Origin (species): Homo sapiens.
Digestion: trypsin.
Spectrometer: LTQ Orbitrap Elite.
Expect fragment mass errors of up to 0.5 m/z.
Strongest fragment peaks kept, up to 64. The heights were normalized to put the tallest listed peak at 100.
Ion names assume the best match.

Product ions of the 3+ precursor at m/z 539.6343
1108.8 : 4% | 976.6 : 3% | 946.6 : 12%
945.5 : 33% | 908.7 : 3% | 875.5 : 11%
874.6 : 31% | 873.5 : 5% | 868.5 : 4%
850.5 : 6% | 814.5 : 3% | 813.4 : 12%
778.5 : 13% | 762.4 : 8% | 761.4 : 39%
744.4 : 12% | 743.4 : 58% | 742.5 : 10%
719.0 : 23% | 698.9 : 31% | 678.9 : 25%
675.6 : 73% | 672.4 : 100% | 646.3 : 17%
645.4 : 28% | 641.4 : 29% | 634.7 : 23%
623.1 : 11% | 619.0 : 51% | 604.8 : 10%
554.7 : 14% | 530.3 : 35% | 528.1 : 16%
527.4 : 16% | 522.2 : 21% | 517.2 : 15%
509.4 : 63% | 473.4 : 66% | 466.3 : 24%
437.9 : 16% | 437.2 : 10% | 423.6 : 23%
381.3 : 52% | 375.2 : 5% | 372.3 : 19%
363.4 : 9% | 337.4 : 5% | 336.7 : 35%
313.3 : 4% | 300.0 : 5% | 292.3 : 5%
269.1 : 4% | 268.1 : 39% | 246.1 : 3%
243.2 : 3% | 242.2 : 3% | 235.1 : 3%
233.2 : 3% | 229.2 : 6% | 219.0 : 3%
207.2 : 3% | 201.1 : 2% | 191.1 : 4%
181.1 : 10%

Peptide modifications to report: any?
Affirmative: a SILAC label on K1 and a heavy SILAC label on R14.

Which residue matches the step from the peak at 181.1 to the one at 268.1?
Subtraction gives 87.0, which matches the residue mass of serine (S) (87.0).

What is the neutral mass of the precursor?
1615.881 Da, obtained as 3 × (m/z − 1.00728).

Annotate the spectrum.
672.4 -> y(5) | 675.6 -> b(12)++ | 473.4 -> b(9)++ | 509.4 -> y(4) | 743.4 -> y(6) | 381.3 -> y(3) | 619.0 -> b(11)++ | 761.4 -> b(7) | 268.1 -> y(2) | 336.7 -> y(5)++ | 945.5 -> b(9) | 874.6 -> b(8) | 719.0 -> b(13)++ | 372.3 -> y(6)++ or b(7)-H2O++ | 437.9 -> b(8)++ | 517.2 -> b(5) | 554.7 -> b(10)++ | 744.4 -> y(6) isotope | 946.6 -> b(9) isotope | 875.5 -> b(8) isotope | 181.1 -> y(1) | 762.4 -> b(7) isotope | 229.2 -> b(2)-NH3 | 375.2 -> b(3) | 191.1 -> y(3)++

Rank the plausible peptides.
K(+4)LEAAEDIAYQLSR(+6)
ID confidence: very strong, 99%

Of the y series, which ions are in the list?
y1, y2, y3, y4, y5 and y6.

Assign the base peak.
Ion y(5) is the peak at m/z 672.4: the last 5 residues (YQLSR), charge 1+.